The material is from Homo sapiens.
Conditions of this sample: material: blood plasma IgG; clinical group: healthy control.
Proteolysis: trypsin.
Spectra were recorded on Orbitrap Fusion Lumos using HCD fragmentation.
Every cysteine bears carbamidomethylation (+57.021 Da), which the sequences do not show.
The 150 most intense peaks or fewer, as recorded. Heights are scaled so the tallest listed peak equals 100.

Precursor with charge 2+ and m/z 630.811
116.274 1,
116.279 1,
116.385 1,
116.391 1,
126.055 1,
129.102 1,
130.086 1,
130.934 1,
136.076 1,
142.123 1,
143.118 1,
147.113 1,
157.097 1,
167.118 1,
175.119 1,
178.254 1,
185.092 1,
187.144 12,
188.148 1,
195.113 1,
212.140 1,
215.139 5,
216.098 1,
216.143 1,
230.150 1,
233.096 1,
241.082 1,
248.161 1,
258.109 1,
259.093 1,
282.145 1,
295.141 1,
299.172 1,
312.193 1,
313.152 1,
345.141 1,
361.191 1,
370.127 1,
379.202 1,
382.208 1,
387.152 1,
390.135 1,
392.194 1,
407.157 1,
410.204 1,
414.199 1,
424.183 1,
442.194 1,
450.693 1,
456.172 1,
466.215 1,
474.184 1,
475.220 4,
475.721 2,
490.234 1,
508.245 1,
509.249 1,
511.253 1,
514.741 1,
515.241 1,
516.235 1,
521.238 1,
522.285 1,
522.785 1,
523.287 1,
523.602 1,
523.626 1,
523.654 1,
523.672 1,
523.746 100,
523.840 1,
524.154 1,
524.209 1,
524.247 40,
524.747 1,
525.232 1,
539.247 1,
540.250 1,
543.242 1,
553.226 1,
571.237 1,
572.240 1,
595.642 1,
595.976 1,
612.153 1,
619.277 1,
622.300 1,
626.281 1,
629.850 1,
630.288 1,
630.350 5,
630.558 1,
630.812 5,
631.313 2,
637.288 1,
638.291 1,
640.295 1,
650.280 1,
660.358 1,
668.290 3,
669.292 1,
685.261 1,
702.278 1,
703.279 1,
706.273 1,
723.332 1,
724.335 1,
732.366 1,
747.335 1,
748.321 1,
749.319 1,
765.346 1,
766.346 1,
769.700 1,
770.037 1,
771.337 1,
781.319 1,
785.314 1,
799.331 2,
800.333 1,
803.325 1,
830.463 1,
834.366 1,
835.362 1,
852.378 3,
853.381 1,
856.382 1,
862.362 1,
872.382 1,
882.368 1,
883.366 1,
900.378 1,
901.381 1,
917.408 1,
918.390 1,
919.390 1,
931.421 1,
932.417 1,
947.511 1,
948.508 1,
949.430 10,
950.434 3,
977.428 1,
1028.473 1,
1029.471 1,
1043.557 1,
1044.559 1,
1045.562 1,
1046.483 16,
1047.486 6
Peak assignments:
147.113 y1+ +K
248.161 y2+ +T
379.202 y3+ +M
508.245 y4+ +E
637.288 y5+ +E
765.346 y6+ +Q
852.378 y7+ +S
949.430 y8+ +P
475.220 y8++
1046.483 y9+ +P
523.746 y9++
215.139 b2+ +TL
312.193 b3+ +P
129.102 y1-H2O+
130.086 y1-NH3+
230.150 y2-H2O+
361.191 y3-H2O+
490.234 y4-H2O+
619.277 y5-H2O+
747.335 y6-H2O+
748.321 y6-NH3+
834.366 y7-H2O+
931.421 y8-H2O+
466.215 y8-H2O++
1028.473 y9-H2O+
514.741 y9-H2O++
187.144 a2+
622.300 parent-NH3++
630.812 parent++
157.097 internal PS-CO
167.118 internal PP-CO
185.092 internal PS
195.113 internal PP
216.098 internal SQ
233.096 internal MT
241.082 internal EE-H2O
258.109 internal QE
259.093 internal EE
282.145 internal PPS
295.141 internal PSQ-H2O
313.152 internal PSQ
345.141 internal SQE
387.152 internal QEE
390.135 internal EEM
410.204 internal PPSQ
442.194 internal PSQE
474.184 internal SQEE
539.247 internal PPSQE
571.237 internal PSQEE
668.290 internal PPSQEE
702.278 internal PSQEEM
188.148 a2+ 13C
216.143 b2+ 13C
475.721 y8++ 13C
509.249 y4+ 13C
515.241 y9-H2O++ 13C
540.250 internal PPSQE 13C
572.240 internal PSQEE 13C
631.313 parent++ 13C
638.291 y5+ 13C
669.292 internal PPSQEE 13C
703.279 internal PSQEEM 13C
749.319 y6-NH3+ 13C
766.346 y6+ 13C
835.362 y7-H2O+ 13C
853.381 y7+ 13C
932.417 y8-H2O+ 13C
950.434 y8+ 13C
1029.471 y9-H2O+ 13C
1047.486 y9+ 13C
Likeliest peptide: TLPPSQEEMTK (0.99)
Mods: none
Molecular formula: C53H89N13O20S
Monoisotopic mass: 1259.6068 Da
Share of listed intensity explained: 74%
Cleavages seen: 9 of 10
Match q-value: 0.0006
Neutral mass: 1259.607 Da
Residues whose order the peaks leave open: T1-L2